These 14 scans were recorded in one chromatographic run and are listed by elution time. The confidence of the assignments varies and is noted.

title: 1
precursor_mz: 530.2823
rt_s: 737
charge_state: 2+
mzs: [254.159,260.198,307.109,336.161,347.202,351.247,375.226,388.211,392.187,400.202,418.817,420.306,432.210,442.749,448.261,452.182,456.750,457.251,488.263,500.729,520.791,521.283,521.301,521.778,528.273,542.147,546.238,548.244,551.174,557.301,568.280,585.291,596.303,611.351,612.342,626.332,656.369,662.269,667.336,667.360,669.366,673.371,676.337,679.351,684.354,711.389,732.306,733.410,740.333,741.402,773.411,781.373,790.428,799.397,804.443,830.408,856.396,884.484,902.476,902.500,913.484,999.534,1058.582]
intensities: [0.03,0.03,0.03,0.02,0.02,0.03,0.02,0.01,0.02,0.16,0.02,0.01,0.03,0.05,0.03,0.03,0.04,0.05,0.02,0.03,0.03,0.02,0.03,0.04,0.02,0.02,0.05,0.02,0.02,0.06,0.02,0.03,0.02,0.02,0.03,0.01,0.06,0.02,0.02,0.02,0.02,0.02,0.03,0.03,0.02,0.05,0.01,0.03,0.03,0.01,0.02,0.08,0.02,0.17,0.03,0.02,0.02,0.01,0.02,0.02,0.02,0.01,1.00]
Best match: not identified

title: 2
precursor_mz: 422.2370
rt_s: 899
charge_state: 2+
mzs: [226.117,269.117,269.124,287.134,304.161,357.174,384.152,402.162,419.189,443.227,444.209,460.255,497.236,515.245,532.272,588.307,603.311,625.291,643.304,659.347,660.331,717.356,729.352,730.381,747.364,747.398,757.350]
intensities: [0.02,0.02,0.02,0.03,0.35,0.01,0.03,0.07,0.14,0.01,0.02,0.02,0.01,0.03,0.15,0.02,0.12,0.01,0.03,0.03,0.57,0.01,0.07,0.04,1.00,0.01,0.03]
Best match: IAAGAPTSR [leaning, 80%]; else another sequence or form [doubtful, 20%]
Peak identities:
443.227: y4-NH3
460.255: y4
588.307: y6
659.347: y7
730.381: y8

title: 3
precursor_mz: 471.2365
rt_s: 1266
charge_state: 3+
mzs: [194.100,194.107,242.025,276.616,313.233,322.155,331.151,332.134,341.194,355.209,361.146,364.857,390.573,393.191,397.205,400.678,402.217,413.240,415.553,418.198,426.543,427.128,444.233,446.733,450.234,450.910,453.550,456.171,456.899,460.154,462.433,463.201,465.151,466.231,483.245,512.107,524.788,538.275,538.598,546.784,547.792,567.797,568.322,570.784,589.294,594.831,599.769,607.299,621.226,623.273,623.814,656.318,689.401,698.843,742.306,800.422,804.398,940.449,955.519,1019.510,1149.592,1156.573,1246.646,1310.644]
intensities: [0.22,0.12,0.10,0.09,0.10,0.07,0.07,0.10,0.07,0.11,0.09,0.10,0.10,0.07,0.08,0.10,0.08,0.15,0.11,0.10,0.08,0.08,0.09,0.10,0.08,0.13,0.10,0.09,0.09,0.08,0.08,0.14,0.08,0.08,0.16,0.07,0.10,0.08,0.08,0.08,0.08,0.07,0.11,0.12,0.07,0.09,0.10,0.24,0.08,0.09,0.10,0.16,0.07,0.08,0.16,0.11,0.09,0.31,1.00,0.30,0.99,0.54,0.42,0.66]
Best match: TPGHMEAIRPM[Oxidation]R [leaning, 70%]; else TPGHM[Oxidation]EAIRPMR [doubtful, 20%]
Protein's organism: Caulobacter vibrioides
Peak identities, assuming the first:
322.155: y2
355.209: y3-CH4SO
393.191: b4
607.299: y10++
955.519: y8-CH4SO
1019.510: y8
1149.592: y10-CH4SO
1156.573: y9
1246.646: y11-CH4SO
1310.644: y11

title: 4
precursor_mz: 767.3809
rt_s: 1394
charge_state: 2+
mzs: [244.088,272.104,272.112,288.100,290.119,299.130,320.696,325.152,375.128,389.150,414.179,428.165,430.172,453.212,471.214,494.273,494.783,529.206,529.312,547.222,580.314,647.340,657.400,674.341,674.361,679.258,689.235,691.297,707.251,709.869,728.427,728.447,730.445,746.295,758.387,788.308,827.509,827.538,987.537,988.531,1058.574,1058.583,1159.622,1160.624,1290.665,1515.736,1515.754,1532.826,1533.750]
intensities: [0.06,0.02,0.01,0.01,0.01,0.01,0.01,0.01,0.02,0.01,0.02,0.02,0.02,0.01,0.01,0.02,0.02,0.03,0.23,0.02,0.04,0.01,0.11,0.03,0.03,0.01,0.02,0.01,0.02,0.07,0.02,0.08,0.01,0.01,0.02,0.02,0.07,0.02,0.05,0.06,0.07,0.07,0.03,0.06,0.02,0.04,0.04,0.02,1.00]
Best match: DAGMTAC[Carbamidomethyl]VAKPVSAR [confident, 99%]
Chemical formula: C62H108N20O21S2; Protein's organism: Caulobacter vibrioides
Peak identities:
272.104: GMT-H2O internal
290.119: GMT internal
375.128: b4
494.273: y9++
529.206: b6-H2O
529.312: y5
547.222: b6
580.314: y11++
657.400: y6
674.341: y13++
689.235: b7-H2O
707.251: b7
709.869: y14++
728.447: y7
758.387: p-H2O++
788.308: b8-H2O
827.509: y8
987.537: y9
1058.574: y10
1159.622: y11
1290.665: y12
1533.750: p

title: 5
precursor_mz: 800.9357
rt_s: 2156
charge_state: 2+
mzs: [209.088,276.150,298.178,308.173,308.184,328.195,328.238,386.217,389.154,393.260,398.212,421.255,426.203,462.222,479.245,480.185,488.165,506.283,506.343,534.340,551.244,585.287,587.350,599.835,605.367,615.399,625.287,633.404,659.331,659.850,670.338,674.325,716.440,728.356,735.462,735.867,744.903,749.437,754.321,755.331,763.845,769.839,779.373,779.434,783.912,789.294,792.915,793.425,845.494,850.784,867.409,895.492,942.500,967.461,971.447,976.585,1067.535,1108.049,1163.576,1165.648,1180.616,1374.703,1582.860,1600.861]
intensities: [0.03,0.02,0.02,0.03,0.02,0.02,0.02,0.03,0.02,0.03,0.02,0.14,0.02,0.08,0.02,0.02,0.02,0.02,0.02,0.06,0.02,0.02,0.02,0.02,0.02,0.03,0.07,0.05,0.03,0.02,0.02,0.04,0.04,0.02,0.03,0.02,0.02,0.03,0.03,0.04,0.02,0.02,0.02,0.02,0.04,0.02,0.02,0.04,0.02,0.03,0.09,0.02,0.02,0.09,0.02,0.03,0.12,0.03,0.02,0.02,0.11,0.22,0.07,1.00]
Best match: not identified
Seems to contain ions of: LLGHLVTLQYGEEK, charge 2, m/z 800.44; its peaks: b4 421.255, y4 462.222, b5 534.340, y5 625.287, b6 633.404

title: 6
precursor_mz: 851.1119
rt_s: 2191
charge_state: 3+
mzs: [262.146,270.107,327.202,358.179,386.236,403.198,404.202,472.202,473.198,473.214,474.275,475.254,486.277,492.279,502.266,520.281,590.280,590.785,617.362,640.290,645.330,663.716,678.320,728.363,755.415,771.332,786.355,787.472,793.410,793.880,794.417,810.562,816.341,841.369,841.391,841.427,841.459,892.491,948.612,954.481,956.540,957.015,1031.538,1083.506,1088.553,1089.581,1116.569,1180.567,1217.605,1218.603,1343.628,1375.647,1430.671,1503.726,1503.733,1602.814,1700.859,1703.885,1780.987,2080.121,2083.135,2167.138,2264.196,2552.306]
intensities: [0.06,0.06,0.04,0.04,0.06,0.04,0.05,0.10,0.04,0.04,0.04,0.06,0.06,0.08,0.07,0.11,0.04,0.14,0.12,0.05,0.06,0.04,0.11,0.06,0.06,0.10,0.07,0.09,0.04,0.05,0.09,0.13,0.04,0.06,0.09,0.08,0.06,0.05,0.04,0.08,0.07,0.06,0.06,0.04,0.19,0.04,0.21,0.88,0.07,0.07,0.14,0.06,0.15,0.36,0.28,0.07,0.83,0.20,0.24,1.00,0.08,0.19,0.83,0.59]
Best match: ATDPSPAMPGEGEHHNLLALIKPR [fairly confident, 90%]
Chemical formula: C111H179N33O34S; Protein's organism: Caulobacter vibrioides
Peak identities:
270.107: b3-H2O
472.202: b5
640.290: b7
771.332: b8
810.562: y7
1031.538: y19-H2O++
1180.567: b23-NH3++
1780.987: y16
2080.121: y19
2167.138: y20
2264.196: y21
Probable second peptide in the scan: VVAGSAEGDEGLLELSR, charge 2, m/z 851.44; its peaks: b4 327.202, y5 617.362, y10 1088.553, y11 1217.605, y15 1503.726

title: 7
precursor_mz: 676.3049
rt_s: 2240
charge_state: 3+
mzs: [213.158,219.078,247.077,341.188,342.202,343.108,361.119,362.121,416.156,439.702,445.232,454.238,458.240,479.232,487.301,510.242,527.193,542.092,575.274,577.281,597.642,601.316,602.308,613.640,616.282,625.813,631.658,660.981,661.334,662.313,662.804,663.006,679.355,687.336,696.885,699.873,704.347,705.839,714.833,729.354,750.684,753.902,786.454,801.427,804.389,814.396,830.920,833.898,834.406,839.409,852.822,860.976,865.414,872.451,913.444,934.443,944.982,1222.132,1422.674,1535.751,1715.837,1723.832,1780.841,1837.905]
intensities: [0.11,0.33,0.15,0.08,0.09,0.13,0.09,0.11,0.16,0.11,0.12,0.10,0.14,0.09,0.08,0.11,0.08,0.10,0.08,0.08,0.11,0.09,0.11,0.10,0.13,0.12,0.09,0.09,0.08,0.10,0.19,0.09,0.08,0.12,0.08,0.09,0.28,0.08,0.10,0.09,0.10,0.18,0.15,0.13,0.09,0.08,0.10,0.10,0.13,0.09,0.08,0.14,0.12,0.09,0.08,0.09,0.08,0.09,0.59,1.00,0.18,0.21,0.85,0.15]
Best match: DMGGMLVELM[Oxidation]ETPKDAHH [fairly confident, 90%]
Chemical formula: C84H135N23O29S3; Protein's organism: Caulobacter vibrioides
Peak identities:
213.158: LV internal
219.078: a2
247.077: b2
342.202: LVE internal
343.108: b4-H2O
361.119: b4
662.313: y11++
704.347: y6
833.898: y14++
834.406: y14++ 13C
934.443: y8
1422.674: y12
1535.751: y13
1723.832: y15
1780.841: y16

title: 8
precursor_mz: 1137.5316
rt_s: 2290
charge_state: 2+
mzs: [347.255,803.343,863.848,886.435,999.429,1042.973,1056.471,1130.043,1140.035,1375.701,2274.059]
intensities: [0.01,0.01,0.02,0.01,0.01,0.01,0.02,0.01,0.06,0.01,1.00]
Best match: MTNTGMLAGEHDPQEMIASLK [tentative, 60%]; else another sequence or form [tentative, 40%]
Peak identities:
803.343: b8-NH3
863.848: b16-NH3++
999.429: b19-NH3++
2274.059: p

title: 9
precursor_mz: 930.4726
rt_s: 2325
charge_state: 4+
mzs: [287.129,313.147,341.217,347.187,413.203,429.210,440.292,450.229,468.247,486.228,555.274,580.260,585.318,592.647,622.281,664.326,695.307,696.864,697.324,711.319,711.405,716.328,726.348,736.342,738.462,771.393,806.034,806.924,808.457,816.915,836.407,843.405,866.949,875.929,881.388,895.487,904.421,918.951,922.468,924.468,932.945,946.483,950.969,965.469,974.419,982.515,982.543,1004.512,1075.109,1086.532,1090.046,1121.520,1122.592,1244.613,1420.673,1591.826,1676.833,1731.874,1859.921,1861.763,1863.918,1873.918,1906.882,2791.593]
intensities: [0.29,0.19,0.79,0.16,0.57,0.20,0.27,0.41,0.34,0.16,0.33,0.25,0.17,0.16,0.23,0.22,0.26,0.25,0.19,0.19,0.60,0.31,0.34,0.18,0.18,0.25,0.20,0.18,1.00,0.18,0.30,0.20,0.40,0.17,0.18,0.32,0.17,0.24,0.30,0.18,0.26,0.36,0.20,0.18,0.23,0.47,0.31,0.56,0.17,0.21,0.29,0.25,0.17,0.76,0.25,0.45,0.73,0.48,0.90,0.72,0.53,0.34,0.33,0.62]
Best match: TLYSDQKPAQLFQASAAAQSAPTVDFSSPPTATPPK [fairly confident, 90%]
Chemical formula: C166H256N42O55; Protein's organism: Caulobacter vibrioides
Peak identities:
341.217: y3
413.203: PTVD internal
468.247: PPTAT internal
580.260: b5
696.864: b12++
711.405: y7
771.393: y15++
806.924: y16++
808.457: y8
836.407: b7
895.487: y9
946.483: b18++
982.515: y10
1004.512: b9
1244.613: y12
1591.826: b14
1731.874: b16-H2O
1859.921: p++
1873.918: b18-H2O

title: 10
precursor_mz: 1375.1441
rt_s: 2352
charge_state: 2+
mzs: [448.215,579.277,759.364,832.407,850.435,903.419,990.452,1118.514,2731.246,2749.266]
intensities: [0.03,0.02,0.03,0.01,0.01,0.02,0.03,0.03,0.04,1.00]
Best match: YTNTVTGLTYATDVMGASGSPDVSADR [fairly confident, 90%]
Chemical formula: C115H181N31O45S; Protein's organism: Caulobacter vibrioides
Peak identities:
448.215: y4
579.277: b5
759.364: y7
850.435: b8
903.419: y9
990.452: y10
1118.514: y12
2749.266: p

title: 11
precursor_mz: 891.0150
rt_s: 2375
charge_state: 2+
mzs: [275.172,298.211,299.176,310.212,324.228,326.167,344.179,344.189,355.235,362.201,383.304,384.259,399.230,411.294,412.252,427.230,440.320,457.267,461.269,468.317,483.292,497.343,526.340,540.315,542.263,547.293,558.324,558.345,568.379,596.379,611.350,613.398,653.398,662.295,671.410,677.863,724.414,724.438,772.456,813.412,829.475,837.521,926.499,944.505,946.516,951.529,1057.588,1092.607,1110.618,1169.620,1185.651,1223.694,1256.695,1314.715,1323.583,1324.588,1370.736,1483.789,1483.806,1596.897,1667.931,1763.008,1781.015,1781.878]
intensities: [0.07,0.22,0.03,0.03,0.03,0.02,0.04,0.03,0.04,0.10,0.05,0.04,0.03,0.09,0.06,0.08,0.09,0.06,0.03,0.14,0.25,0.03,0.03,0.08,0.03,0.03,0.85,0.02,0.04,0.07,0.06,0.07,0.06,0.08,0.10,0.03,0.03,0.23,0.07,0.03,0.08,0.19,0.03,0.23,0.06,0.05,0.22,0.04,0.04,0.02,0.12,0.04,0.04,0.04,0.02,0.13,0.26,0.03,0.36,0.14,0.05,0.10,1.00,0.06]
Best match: no peptide assigned
Seems to contain ions of: IAIIGGAQLNGTIPVSGAK, charge 2, m/z 890.52; its peaks: y3 275.172, b3 298.211, y4 362.201, b4 411.294, y5 461.269, b5 468.317, y6 558.324, b7 596.379, y7 671.410, b8 724.438, y8 772.456, y9 829.475, b9 837.521

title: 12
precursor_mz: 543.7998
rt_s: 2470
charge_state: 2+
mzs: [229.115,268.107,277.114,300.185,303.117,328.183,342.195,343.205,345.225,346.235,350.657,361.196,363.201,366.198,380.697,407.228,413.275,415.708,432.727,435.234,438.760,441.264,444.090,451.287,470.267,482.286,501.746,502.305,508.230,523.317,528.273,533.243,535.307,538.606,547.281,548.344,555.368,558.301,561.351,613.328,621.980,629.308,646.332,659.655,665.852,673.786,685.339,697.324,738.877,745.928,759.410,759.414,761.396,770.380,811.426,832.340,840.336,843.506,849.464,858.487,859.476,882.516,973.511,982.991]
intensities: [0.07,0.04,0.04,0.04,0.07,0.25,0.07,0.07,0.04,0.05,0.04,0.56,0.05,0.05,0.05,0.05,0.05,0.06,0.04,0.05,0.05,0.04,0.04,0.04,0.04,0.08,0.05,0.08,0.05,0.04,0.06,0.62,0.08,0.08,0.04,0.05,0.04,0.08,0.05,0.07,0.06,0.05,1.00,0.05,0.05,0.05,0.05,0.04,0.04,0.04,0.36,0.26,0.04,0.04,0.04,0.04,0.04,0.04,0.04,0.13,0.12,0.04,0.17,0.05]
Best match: unknown

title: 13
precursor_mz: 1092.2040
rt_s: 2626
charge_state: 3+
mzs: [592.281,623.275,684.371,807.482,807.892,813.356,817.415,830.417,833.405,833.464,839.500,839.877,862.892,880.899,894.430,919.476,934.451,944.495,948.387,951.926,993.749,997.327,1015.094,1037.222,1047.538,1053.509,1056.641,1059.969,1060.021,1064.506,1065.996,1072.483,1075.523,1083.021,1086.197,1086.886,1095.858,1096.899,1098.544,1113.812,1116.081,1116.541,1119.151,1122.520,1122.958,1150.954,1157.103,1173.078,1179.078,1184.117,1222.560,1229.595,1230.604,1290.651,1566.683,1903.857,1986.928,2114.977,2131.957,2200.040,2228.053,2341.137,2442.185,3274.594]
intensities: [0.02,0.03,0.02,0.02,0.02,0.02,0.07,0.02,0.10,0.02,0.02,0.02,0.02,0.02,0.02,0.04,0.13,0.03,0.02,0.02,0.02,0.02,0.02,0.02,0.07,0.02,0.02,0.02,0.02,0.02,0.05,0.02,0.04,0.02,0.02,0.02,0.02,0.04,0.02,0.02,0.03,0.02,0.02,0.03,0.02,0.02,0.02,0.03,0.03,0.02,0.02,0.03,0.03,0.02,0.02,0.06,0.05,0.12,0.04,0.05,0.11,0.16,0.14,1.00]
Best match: LREGVEM[Oxidation]IMPGDNAELDVELITPIAM[Oxidation]EEK [leaning, 65%]; else LREGVEMIM[Oxidation]PGDNAELDVELITPIAM[Oxidation]EEK [doubtful, 20%]
Protein's organism: Caulobacter vibrioides
Peak identities, assuming the first:
623.275: y5
684.371: b6
833.405: y7
934.451: y8
944.495: b8
1047.538: y9
1075.523: b9
1086.197: p-H2O+++
1229.595: b11
1230.604: b11 13C
2114.977: b19
2200.040: y20
2228.053: b20
2341.137: b21
2442.185: b22
3274.594: p

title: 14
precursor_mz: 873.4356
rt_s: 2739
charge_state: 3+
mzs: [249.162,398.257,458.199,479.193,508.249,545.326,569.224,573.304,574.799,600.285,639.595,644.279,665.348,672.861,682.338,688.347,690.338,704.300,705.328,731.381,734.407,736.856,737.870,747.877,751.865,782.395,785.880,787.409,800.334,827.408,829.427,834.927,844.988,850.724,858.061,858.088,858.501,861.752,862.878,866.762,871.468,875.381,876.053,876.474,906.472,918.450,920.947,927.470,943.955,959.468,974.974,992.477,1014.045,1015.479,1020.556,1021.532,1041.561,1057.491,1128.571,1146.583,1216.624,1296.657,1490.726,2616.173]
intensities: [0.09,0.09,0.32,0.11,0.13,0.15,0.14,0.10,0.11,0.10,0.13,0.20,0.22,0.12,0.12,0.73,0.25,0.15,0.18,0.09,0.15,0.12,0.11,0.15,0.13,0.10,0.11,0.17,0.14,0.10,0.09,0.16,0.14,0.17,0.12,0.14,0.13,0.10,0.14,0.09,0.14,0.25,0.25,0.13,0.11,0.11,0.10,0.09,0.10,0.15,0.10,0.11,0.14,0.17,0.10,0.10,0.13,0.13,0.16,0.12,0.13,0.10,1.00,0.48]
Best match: QIQSLEQMGIPAGSYDLVPLDGMR [tentative, 60%]; else another sequence or form [tentative, 40%]
Peak identities:
682.338: b6-NH3
688.347: y6
736.856: y14-H2O++
787.409: y7
1015.479: b9
1128.571: b10
1296.657: b12
1490.726: y14

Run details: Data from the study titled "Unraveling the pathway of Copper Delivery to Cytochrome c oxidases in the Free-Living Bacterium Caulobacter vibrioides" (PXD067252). The analysed material came from Caulobacter vibrioides NA1000. The sample: strain: NA1000; material: whole cells. Enzyme: trypsin. Instrument = timsTOF Pro.